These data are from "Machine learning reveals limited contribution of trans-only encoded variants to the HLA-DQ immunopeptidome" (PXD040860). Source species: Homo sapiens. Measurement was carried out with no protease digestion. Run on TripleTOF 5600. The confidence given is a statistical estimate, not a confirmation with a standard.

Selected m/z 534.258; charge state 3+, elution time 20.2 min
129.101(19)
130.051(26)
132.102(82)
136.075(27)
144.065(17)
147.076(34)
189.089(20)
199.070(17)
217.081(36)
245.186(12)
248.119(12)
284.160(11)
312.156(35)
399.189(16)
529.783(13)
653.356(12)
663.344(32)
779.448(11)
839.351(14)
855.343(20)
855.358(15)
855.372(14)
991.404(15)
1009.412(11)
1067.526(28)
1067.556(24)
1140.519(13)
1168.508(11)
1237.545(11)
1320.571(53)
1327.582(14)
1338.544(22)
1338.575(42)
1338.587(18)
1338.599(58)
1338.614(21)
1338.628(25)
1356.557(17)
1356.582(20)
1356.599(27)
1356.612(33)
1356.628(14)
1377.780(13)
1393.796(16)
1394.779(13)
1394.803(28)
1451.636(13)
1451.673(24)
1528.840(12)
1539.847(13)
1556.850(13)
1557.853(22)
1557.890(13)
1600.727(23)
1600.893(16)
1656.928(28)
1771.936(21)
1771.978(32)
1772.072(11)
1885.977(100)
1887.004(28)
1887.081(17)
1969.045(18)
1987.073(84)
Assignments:
132.10  y1 +I
245.19  y2 +L
217.08  b2 +DT
1168.51  b10
1356.58  b12 +ST
199.07  b2-H2O
312.16  b3-H2O
399.19  b4-H2O
1338.58  b12-H2O
189.09  a2
136.08  imm Y
Best candidate: DTLSEESYKDSTLI, probability 0.90
Elemental formula: C68H109N15O29; Calculated mass: 1599.7516 Da; Intensity explained: 21%; Precursor neutral mass: 1599.752 Da